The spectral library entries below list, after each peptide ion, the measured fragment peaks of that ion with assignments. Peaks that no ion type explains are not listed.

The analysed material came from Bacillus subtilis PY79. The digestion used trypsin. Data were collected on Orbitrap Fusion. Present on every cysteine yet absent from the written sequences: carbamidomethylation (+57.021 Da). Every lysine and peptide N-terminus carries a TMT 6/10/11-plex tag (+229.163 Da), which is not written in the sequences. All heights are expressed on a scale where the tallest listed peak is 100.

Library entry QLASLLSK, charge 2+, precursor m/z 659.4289
230.171 | 100 = tag ion
254.151 | 4 = internal-LAS-18
272.162 | 4 = internal-LAS
330.236 | 30 = a1
358.230 | 77 = b1
376.277 | 34 = y1
443.320 | 13 = a2
463.310 | 45 = y2
471.315 | 45 = b2
514.358 | 5 = a3
542.353 | 39 = b3
576.395 | 35 = y3
601.390 | 6 = a4
611.374 | 9 = b4-18
629.385 | 51 = b4
650.919 | 5 = p-17(2+)
689.479 | 19 = y4
714.475 | 15 = a5
724.459 | 17 = b5-18
742.469 | 40 = b5
776.511 | 39 = y5
827.557 | 4 = a6
847.549 | 43 = y6
855.553 | 34 = b6
942.589 | 10 = b7
960.630 | 40 = y7
Confidence in the match: 99%

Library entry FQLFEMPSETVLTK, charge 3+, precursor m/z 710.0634
104.053 | 4 = M immonium
120.081 | 9 = F immonium
157.098 | 4 = internal-PS-28
167.082 | 5 = internal-PS-18
185.093 | 6 = internal-PS
230.171 | 29 = tag ion
296.125 | 8 = internal-PSE-18
314.136 | 5 = internal-PSE
376.277 | 31 = y1
377.240 | 5 = b1
415.184 | 4 = internal-PSET
477.325 | 47 = y2
505.299 | 19 = b2
572.398 | 3 = y3-18
590.409 | 55 = y3
618.384 | 34 = b3
689.478 | 12 = y4
737.457 | 5 = a4
765.452 | 26 = b4
790.526 | 8 = y5
866.500 | 13 = a5
894.495 | 100 = b5
997.540 | 8 = a6
1025.535 | 50 = b6
1103.654 | 5 = y8
Confidence in the match: 99%

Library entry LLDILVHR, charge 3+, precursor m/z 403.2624
110.071 | 8 = H immonium
157.109 | 1 = y1-18
158.093 | 2 = y1-17
175.119 | 20 = y1
209.140 | 1 = internal-VH-28
230.171 | 15 = tag ion
237.135 | 5 = internal-VH
294.168 | 2 = y2-18
295.152 | 8 = y2-17
312.179 | 15 = y2
315.260 | 7 = a1
343.255 | 20 = b1
350.220 | 2 = internal-LVH
394.221 | 3 = y3-17
411.248 | 25 = y3
428.344 | 2 = a2
456.340 | 14 = b2
507.306 | 1 = y4-17
524.332 | 16 = y4
571.367 | 100 = b3
637.416 | 1 = y5
656.457 | 3 = a4
684.452 | 9 = b4
797.536 | 2 = b5
Confidence in the match: 99%